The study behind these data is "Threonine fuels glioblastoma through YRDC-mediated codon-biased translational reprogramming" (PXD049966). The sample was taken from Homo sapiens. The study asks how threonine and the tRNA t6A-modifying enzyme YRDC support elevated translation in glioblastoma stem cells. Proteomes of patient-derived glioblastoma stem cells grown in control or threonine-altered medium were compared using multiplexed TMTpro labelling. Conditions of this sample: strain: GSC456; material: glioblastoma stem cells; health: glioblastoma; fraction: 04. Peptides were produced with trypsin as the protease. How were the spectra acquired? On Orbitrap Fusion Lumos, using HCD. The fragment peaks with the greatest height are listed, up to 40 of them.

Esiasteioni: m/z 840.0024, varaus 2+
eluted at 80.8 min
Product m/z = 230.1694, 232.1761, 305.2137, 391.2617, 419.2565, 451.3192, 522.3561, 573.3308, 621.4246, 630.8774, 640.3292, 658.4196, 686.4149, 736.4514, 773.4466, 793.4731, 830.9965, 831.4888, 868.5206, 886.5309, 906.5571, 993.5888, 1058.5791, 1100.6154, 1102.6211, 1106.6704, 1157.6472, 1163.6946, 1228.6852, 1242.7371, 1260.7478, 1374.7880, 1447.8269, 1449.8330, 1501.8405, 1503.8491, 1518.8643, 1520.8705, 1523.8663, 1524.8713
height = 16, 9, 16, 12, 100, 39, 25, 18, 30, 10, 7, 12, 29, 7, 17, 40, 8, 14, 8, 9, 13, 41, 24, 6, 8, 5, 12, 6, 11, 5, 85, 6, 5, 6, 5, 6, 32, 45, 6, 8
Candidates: {"(+304.21)-NPGISIGDVAK(+304.21)": "confident"}
Modifications: a TMTpro tag on the N-terminus and a TMTpro tag on K11
Molecular formula: C62[13C]14H129N15[15N]4O22
Monoisotopic mass: 1677.9911 Da
Intensity explained: 78%
Bonds covered: 10 of 10
Source protein: High mobility group protein B3 (HMGB3, O15347)
Position in protein: 115-125
Organism: Homo sapiens
Measured neutral mass: 1677.990 Da
Termini: one end was not made by the enzyme
Residues the ladder does not order: none
Fragment annotation:
cleaved tag	305.2137
a1	391.2617
b1	419.2565
y1	451.3192
y2	522.3561
b3	573.3308
y3	621.4246
y10^2+	630.8774
a4	658.4196
b4	686.4149
y4	736.4514
b5	773.4466
y5	793.4731
prec-H2O^2+	830.9965
prec-NH3^2+	831.4888
b6-H2O	868.5206
b6	886.5309
y6	906.5571
y7	993.5888
b8	1058.5791
y8	1106.6704
b9	1157.6472
y9	1163.6946
b10	1228.6852
y10-H2O	1242.7371
y10	1260.7478